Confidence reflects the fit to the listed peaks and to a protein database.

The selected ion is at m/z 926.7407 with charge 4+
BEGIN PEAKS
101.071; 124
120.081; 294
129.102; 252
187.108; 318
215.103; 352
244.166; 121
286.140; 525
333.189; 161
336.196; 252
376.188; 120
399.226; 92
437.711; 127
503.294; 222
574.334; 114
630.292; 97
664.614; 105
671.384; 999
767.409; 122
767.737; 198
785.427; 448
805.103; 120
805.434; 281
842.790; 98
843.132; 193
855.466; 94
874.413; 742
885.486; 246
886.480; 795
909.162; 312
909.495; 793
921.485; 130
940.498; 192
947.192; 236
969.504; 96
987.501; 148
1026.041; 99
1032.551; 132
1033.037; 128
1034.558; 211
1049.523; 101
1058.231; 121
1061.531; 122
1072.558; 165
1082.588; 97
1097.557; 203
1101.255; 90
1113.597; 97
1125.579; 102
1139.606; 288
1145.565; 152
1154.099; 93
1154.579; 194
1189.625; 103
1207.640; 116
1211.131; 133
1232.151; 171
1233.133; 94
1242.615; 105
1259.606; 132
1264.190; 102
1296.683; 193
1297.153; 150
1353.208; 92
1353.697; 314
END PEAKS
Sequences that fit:
  DVALGPEQFVLHRVPGLFSVDGQENLTNPAGLTGR [probable, 90%]
PTMs: none | Error: +5.9 ppm | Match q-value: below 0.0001 | Precursor neutral mass: 3702.934 Da
Ions assigned: {"y7": 671.384, "y9": 886.480, "b3": 286.140, "y8": 785.427, "b2": 215.103, "a2": 187.108, "y13-NH3": 1353.697, "imm F": 120.081, "y7^2": 336.196, "y5": 503.294, "y3": 333.189, "imm Q": 101.071, "y8-H2O": 767.409, "y6": 574.334, "y11": 1113.597, "b4": 399.226, "b25^2": 1353.208}

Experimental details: This sample is of Akkermansia muciniphila ATCC BAA-835 origin. Proteins were proteolysed with trypsin. Fragment spectra were generated by HCD and measured on Orbitrap Exploris 480.